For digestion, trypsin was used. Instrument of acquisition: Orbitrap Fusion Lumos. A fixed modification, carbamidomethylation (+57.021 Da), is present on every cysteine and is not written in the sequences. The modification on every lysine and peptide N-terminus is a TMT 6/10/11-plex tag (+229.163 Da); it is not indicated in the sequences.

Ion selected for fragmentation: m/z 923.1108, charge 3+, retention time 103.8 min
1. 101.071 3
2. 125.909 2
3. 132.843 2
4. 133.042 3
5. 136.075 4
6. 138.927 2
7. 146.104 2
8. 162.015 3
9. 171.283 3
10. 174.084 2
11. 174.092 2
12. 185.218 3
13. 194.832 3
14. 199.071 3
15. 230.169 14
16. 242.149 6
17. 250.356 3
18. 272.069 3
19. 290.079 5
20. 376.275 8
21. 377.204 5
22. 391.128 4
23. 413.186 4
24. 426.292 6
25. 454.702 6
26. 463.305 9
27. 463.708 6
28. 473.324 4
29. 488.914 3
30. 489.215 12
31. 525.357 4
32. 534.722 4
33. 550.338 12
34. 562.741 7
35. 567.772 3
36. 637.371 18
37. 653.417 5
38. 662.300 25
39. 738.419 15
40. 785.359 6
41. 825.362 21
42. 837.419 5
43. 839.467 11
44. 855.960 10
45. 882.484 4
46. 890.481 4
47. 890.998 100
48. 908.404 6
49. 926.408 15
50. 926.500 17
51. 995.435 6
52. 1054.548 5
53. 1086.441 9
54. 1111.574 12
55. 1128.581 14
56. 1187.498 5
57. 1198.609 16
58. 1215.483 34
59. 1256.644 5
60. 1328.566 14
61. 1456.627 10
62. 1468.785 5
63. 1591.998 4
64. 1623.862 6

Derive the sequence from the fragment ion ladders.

Given a precursor m/z of 923.1108 and a charge of 3+, the neutral mass equals 2766.311 Da.

The y ions, taken from the C-terminus, build up from water plus a proton (19.018):
y1 376.275: +357.257 = K(+229.16)
y2 463.305: +87.030 = S
y3 550.338: +87.033 = S
y4 637.371: +87.033 = S
y5 738.419: +101.048 = T
y6 839.467: +101.048 = T
y7 926.500: +87.033 = S
y8 1054.548: +128.048 = Q
y9 1111.574: +57.026 = G
y10 1198.609: +87.035 = S
From: last y ion; to: whole peptide (MH+); difference: 1568.71 = a gap of unknown composition

For the b series, read from the N-terminus and start from a proton (1.007):
b ion 662.300: +661.293 = a gap of unknown composition
b ion 825.362: +163.062 = Y
b ion 926.408: +101.046 = T
b ion 1086.441: +160.033 = C(+57.02)
b ion 1215.483: +129.042 = E
b ion 1328.566: +113.083 = L/I
b ion 1456.627: +128.061 = Q

Joining the ladders at b 1456.627 and y 1198.609: 113.09 = L/I

Reading, N- to C-terminus: [661.293]YTCELQLSGQSTTSSSK (unresolved stretches are given as masses). Leu and Ile weigh the same, so both are written L.

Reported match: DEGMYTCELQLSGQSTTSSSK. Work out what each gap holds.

- [TMT6plex]-DEGM: calculated 661.294, observed 661.293
Its calculated mass is 2766.309 Da, and the precursor gives 2766.311.

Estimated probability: 99%
Annotated peaks:
- imm. Q, 101.071
- imm. C(cam), 133.042
- imm. Y, 136.075
- whole tag, 230.169
- int LQ, 242.149
- int CE-H2O, 272.069
- int CE, 290.079
- y1, 376.275
- int TCE, 391.128
- y2, 463.305
- y3, 550.338
- y4, 637.371
- b4, 662.300
- y5, 738.419
- b5, 825.362
- y6, 839.467
- b6-H2O, 908.404
- b6, 926.408
- y7, 926.500
- y8, 1054.548
- b7, 1086.441
- y9, 1111.574
- y10, 1198.609
- b8, 1215.483
- b9, 1328.566
- b10, 1456.627